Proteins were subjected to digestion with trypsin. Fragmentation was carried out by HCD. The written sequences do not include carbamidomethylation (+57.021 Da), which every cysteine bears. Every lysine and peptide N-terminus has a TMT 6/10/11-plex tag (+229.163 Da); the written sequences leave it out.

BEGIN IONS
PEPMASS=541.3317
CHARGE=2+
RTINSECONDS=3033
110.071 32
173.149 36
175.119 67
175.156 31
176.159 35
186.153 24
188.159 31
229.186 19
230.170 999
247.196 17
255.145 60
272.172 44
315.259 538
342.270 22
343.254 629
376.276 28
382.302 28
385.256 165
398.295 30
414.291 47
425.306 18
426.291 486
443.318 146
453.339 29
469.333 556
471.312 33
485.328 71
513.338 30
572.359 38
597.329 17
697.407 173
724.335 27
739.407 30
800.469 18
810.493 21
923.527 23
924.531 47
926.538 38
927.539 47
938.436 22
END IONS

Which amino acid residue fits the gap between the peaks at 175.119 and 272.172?
The gap comes to 97.053. The residue that fits is proline (P), residue mass 97.053.

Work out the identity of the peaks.
175.119 (y1 +R), 272.172 (y2 +P), 385.256 (y3 +I), 597.329 (y5 +PD), 739.407 (y7 +AA), 343.254 (b1 +L), 414.291 (b2 +A), 485.328 (b3 +A), 697.407 (b5 +PD), 810.493 (b6 +I), 255.145 (y2-NH3), 315.259 (a1), 230.170 (intact tag)

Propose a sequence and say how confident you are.
1) LAAPDIPR - 99%